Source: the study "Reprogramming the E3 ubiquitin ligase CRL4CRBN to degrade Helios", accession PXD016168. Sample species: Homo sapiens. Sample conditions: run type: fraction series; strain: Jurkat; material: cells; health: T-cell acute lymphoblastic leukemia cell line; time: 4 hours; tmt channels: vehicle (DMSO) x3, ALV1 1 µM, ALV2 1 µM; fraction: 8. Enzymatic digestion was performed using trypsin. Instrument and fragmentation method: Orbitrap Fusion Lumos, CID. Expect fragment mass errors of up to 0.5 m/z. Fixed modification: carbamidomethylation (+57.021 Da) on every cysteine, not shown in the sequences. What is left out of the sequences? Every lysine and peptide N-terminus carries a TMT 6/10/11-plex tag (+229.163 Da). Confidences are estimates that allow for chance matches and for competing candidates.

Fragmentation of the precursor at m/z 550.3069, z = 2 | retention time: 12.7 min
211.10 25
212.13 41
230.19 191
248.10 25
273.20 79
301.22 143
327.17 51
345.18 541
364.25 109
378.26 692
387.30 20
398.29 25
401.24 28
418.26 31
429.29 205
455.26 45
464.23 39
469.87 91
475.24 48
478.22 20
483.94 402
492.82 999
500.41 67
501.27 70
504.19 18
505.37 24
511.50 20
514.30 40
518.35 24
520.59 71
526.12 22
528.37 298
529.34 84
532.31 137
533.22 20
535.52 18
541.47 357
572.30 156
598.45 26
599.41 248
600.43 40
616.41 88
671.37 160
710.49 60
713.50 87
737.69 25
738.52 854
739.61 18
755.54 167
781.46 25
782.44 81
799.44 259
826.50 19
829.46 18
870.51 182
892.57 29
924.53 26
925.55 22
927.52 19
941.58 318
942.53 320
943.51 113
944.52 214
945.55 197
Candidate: AQVARPGGD
Conf.: 0.99
Modifications: only the fixed ones | Molecular formula: C43[13C]4H79N14[15N]O15 | Precursor mass error: +0.7 ppm | Share of listed intensity explained: 59% | Bonds covered: 7 of 8 | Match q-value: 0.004 | Protein match: Adenosine 5'-monophosphoramidase HINT1 (HINT1, P49773) | Residues: 8-16 | Species: Homo sapiens | Neutral mass: 1098.599 Da | Termini: one end was not made by the enzyme | Residues the ladder does not order: none
Fragment annotation:
- 738.52: b5-NH3
- 378.26: b5^2
- 345.18: y4
- 483.94: b8^2
- 541.47: precursor-H2O^2
- 528.37: b3
- 799.44: y8
- 599.41: b4
- 429.29: b2
- 230.19: y3-H2O
- 755.54: b5
- 671.37: y7
- 572.30: y6
- 301.22: b1
- 529.34: b3+i
- 782.44: y8-NH3
- 273.20: a1
- 501.27: y5
- 500.41: a3
- 327.17: y4-H2O
- 600.43: b4+i
- 892.57: b7-NH3
- 401.24: a2
- 248.10: y3
- 781.46: y8-H2O
- 739.61: b5-NH3+i